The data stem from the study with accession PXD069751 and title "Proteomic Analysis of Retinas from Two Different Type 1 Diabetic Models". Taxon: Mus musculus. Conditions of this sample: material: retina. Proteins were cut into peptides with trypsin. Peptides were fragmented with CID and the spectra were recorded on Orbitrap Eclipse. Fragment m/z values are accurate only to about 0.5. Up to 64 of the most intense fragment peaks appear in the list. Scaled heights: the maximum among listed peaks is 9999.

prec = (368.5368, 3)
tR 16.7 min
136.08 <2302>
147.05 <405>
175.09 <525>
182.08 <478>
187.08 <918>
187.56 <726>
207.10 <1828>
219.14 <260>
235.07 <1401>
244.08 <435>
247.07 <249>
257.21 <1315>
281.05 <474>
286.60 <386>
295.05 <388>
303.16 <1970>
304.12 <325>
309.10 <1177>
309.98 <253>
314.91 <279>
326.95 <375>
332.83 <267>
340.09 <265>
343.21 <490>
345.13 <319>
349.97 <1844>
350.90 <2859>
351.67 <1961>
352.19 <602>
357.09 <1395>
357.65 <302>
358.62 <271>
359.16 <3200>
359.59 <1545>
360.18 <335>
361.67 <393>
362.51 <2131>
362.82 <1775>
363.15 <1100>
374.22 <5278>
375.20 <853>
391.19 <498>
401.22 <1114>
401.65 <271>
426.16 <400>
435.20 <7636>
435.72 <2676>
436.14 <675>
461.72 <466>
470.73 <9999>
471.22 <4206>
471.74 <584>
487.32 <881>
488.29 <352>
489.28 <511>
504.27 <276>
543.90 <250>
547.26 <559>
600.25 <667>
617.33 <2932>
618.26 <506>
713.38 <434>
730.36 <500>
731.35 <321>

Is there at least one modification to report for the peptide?
No, none to report.

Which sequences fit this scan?
YARPEIAQR, 0.99

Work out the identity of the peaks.
136.08 (immonium Y), 175.09 (y1), 207.10 (a2), 235.07 (b2), 303.16 (y2), 309.10 (b5++ or y5++), 362.51 (prec-H2O+++), 374.22 (y3), 375.20 (y3 M+1), 391.19 (b3), 401.22 (b7++), 435.20 (y7++), 470.73 (y8++), 487.32 (y4), 617.33 (b5), 618.26 (b5 M+1), 730.36 (b6)

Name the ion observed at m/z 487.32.
The ion at m/z 487.32 is y4, corresponding to the last 4 residues (IAQR), charge 1+.

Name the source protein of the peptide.
Retinol-binding protein 3 (Rbp3, P49194), residues 649 to 657.